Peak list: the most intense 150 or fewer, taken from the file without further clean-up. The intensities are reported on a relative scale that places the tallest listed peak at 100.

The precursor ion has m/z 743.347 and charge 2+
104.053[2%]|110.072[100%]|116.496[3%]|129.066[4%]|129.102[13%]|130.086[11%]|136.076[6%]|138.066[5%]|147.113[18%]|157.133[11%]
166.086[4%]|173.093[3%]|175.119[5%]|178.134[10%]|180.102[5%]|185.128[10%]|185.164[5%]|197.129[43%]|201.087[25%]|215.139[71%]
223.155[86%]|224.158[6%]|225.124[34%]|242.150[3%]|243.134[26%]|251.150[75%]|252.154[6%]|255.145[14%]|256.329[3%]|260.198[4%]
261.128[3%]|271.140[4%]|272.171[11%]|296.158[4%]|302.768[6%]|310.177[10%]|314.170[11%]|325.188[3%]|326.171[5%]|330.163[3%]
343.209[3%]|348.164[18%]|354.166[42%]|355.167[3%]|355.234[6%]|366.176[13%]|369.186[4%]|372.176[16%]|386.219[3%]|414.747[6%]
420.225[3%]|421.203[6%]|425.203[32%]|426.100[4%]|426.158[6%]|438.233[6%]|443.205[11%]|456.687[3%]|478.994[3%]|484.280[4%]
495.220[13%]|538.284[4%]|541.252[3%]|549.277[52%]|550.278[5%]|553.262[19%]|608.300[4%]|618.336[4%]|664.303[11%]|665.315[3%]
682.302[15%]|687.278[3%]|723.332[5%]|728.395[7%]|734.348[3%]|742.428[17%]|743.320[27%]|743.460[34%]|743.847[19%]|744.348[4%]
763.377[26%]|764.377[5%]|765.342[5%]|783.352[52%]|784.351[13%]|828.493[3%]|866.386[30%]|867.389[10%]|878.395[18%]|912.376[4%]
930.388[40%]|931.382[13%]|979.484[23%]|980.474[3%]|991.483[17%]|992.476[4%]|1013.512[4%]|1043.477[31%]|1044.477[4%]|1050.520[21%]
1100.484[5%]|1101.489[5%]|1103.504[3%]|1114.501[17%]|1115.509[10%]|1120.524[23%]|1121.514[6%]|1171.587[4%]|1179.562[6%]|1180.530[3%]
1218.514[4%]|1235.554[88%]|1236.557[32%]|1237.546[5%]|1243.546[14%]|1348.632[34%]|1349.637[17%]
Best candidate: HLDELDVDYNPR (fairly high, 90%)
Modifications: none
Elemental formula: C64H96N18O23
Bond coverage: 11 of 11
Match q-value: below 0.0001
Protein match: GH05406p (mRpS30, Q9VXP3)
Location: 195-206
Organism: Drosophila melanogaster
Precursor neutral mass: 1484.679 Da
Annotated peaks:
H immonium	110.072
Y immonium	136.076
y1	175.119
a2	223.155
a2 iso1	224.158
b2	251.150
b2 iso1	252.154
y2-NH3	255.145
y2	272.171
b3-H2O	348.164
b3	366.176
y3-NH3	369.186
y3	386.219
b4	495.220
y4	549.277
y4 iso1	550.278
b5	608.300
y5	664.303
b6	723.332
p-H2O++	734.348
y6	763.377
y6 iso1	764.377
y7	878.395
y8	991.483
b9	1100.484
b9 iso1	1101.489
y9-NH3	1103.504
y9	1120.524
y10-NH3	1218.514
y10	1235.554
y10 iso1	1236.557
y11	1348.632
y11 iso1	1349.637
Probably mixed in: ELEALM[Oxidation]TEDQYK, 2+, precursor 743.34. Ions: y1 147.113, b2 243.134, y2 310.177, b3 372.176, y3 438.233, y4 553.262, y5 682.302, y6 783.352, y7 930.388, y9 1114.501, y10 1243.546

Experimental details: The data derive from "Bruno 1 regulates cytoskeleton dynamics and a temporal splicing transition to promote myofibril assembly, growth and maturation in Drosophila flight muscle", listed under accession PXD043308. Material from Drosophila melanogaster was analysed. Conditions of this sample: material: flight muscle. Peptides were produced with trypsin as the protease. These are HCD spectra acquired on Q Exactive HF.